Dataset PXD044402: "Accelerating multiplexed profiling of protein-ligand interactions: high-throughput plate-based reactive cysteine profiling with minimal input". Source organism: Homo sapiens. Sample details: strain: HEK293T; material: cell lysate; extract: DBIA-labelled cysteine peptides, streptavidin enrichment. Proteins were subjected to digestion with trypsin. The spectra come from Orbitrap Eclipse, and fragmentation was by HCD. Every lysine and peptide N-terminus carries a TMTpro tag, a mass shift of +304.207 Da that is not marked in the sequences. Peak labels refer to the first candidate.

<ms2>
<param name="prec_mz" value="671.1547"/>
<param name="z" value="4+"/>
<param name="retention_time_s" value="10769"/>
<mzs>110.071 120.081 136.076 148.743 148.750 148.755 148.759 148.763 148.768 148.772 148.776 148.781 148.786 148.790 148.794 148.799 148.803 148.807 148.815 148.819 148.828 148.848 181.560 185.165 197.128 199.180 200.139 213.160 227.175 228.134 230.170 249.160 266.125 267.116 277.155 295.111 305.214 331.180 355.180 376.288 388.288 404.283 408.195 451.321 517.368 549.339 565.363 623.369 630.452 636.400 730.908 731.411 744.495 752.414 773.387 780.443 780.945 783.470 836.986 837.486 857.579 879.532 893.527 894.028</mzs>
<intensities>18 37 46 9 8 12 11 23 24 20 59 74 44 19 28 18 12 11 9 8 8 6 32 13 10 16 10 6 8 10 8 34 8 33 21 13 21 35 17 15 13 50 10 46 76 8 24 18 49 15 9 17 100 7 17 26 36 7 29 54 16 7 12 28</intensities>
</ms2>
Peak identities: y1 at 451.321; y2 at 565.363; y3 at 636.400; y4 at 783.470; b2 at 549.339; b10++ at 730.908; b11++ at 780.443; b12++ at 836.986; b13++ at 893.527; y5-NH3 at 879.532; imm. F at 120.081; intact tag at 305.214; b11++ iso1 at 780.945; b12++ iso1 at 837.486
Call: MLLVDELRDAVLLLFANK (good, 90%)
Modified residues: only the fixed ones
Calculated mass: 2680.5847 Da
Mass error: +1.9 ppm
Explained intensity: 22%
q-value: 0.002
Protein match: ADP-ribosylation factor 4 (ARF4, P18085)
Protein's organism: Homo sapiens
Precursor neutral mass: 2680.590 Da
Residues the ladder does not order: M1-L2, L3-A10